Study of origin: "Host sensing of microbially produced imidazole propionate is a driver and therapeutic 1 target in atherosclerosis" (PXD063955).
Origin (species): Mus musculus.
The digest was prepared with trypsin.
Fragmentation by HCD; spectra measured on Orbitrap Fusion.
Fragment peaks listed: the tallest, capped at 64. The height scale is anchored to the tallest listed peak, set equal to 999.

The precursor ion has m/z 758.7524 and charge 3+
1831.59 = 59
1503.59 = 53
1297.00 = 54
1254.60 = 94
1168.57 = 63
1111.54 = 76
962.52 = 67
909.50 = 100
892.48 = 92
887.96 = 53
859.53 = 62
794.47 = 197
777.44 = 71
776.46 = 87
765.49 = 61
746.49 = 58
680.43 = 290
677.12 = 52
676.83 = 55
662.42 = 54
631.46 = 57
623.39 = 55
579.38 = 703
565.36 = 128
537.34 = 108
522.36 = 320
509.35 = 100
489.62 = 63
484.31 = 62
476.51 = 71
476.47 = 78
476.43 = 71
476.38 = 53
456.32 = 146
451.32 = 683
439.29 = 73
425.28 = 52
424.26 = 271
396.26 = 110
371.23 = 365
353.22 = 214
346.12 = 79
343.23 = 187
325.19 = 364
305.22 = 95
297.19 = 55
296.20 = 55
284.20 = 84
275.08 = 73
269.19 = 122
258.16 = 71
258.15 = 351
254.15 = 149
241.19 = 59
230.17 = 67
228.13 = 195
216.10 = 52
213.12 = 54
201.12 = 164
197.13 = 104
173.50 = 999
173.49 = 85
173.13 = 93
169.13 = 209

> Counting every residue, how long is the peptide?
Residue count: 20.

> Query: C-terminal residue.
Lysine (K).

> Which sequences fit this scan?
* ISLGLPVGAVINC[Carbamidomethyl]ADNTGAK[TMTpro]	0.99

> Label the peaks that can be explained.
{"169.13": "PV-CO internal", "173.13": "a2", "197.13": "PV internal", "201.12": "b2", "216.10": "NT internal", "228.13": "IN internal", "254.15": "PVG internal", "258.15": "SLG internal", "275.08": "NC[Carbamidomethyl] internal", "284.20": "LGL internal", "296.20": "b3-H2O", "305.22": "tag ion", "325.19": "PVGA internal", "343.23": "a4", "346.12": "NC[Carbamidomethyl]A internal", "353.22": "b4-H2O", "371.23": "b4", "424.26": "PVGAV internal", "451.32": "y1", "456.32": "a5", "484.31": "b5", "522.36": "y2", "537.34": "PVGAVI internal", "579.38": "y3", "662.42": "b7-H2O", "680.43": "b7", "776.46": "y5-H2O", "777.44": "y5-NH3", "794.47": "y5", "892.48": "y6-NH3", "909.50": "y6", "962.52": "y7-H2O", "1254.60": "y9"}

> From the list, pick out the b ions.
b2, b4, b5 and b7.

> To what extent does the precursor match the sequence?
Taking 758.7531 as the calculated m/z, the error equals -0.9 ppm.

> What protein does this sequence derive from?
Large ribosomal subunit protein uL14 (Rpl23, P62830), residues 16 to 35.